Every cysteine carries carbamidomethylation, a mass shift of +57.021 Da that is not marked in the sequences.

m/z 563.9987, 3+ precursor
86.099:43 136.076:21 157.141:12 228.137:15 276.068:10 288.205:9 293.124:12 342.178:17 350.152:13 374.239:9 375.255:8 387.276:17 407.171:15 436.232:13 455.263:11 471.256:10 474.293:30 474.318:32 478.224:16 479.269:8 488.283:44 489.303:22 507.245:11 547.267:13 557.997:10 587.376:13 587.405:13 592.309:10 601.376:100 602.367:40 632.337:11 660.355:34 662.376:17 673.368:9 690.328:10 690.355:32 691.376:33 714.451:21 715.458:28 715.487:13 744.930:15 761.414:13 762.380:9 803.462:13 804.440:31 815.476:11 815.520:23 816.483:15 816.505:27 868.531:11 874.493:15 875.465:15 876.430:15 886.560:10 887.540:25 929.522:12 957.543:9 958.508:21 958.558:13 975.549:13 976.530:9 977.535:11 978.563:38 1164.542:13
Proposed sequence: AIGPHDVLATLLNNLK as its M+1 isotope [90%]
Mods: none
Formula: C76H129N21O22
Theoretical neutral mass: 1687.9621 Da
Bonds covered: 4 of 15
Precursor neutral mass: 1688.974 Da (M+1 peak)
Order not shown by the fragments: A1-V7, L8-T10, N14-K16
Marked peaks:
374.239: y3
488.283: y4
714.451: y6
690.355: b7
471.256: y4-17
868.531: y8-18
342.178: internal LNN
455.263: internal LLNN
715.458: y6 isotope

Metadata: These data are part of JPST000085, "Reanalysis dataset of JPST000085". The sample was obtained from Homo sapiens. Protease: trypsin. Analysis was carried out on TripleTOF 5600.